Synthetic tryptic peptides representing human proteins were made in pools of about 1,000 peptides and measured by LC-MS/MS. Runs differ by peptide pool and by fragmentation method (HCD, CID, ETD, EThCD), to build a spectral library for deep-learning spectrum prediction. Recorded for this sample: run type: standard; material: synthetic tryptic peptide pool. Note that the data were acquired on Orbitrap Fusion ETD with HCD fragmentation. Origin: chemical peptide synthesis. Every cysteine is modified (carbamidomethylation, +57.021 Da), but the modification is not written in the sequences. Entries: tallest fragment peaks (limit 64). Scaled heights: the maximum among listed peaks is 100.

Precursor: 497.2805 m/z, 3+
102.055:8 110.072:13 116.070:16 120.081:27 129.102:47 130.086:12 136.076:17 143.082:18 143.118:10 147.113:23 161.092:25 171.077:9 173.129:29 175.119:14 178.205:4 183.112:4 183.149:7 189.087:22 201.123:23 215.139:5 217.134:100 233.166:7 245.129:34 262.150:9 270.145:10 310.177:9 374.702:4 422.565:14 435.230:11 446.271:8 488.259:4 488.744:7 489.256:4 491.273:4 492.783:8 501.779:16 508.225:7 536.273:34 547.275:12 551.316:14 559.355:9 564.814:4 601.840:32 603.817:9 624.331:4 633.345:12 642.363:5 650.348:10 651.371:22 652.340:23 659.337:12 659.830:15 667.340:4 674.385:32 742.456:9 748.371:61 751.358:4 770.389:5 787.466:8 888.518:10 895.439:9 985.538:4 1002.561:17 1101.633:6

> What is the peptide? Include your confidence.
STVTVNTIDLGNKK
Confidence: secure

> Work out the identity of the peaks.
147.113 is y1+, 446.271 is y4+, 559.355 is y5+, 674.385 is y6+, 787.466 is y7+, 888.518 is y8+, 1002.561 is y9+, 501.779 is y9++, 1101.633 is y10+, 551.316 is y10++, 601.840 is y11++, 651.371 is y12++, 189.087 is b2+, 129.102 is y1-H2O+, 130.086 is y1-NH3+, 985.538 is y9-NH3+, 492.783 is y9-H2O++, 642.363 is y12-H2O++, 171.077 is b2-H2O+, 270.145 is b3-H2O+, 161.092 is a2+, 491.273 is p-H2O+++

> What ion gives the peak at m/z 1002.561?
m/z 1002.561: y9+, the last 9 residues (NTIDLGNKK), charge 1+.

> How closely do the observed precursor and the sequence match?
Against the calculated m/z of 497.2789, the error is +3.3 ppm.